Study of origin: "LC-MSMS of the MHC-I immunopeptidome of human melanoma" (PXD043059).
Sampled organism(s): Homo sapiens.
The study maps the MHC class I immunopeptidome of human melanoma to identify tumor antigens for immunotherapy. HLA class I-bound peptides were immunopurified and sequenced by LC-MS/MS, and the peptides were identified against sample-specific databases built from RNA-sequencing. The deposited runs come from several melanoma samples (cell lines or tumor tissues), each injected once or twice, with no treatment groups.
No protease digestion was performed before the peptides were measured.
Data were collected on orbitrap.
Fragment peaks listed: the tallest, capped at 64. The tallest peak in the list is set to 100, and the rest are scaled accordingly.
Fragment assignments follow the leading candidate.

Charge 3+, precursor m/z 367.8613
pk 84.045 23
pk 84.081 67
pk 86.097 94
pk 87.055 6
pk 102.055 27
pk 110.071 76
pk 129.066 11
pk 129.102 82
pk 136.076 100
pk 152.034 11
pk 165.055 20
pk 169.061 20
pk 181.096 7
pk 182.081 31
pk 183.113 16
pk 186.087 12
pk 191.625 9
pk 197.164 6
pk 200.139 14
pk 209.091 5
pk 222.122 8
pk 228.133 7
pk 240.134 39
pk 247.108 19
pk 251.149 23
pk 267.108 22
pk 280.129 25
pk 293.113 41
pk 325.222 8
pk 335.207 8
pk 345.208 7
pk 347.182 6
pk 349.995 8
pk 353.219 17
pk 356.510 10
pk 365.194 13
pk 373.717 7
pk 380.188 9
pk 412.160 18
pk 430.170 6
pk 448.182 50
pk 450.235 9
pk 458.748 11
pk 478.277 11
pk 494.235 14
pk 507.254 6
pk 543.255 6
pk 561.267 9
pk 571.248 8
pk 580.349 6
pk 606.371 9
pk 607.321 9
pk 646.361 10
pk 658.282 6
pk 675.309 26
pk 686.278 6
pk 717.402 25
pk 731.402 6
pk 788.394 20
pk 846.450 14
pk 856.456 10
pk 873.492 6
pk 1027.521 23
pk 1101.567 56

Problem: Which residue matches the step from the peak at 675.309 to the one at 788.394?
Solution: The peaks are 113.085 apart, matching leucine or isoleucine (L/I) with residue mass 113.084.

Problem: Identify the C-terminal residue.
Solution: Tyrosine (Y).

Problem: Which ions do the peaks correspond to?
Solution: 182.081 y1; 448.182 y3; 561.267 y4; 675.309 y5; 788.394 y6; 458.748 y7(2+); 186.087 b2; 293.113 y2-H2O; 430.170 y3-H2O; 543.255 y4-H2O; 658.282 y5-NH3; 450.235 y7-NH3(2+); 1027.521 y8-NH3; 169.061 b2-NH3; 1101.567 precursor; 200.139 internal-IN-CO; 228.133 internal-IN; 251.149 internal-IH; 267.108 internal-HE; 365.194 internal-NIH; 478.277 internal-INIH; 494.235 internal-NIHE; 84.045 immonium E-H2O; 84.081 immonium K-NH3; 86.097 immonium L/I; 87.055 immonium N; 102.055 immonium E; 110.071 immonium H; 136.076 immonium Y

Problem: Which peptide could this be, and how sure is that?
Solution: GQKINIHEY [99%]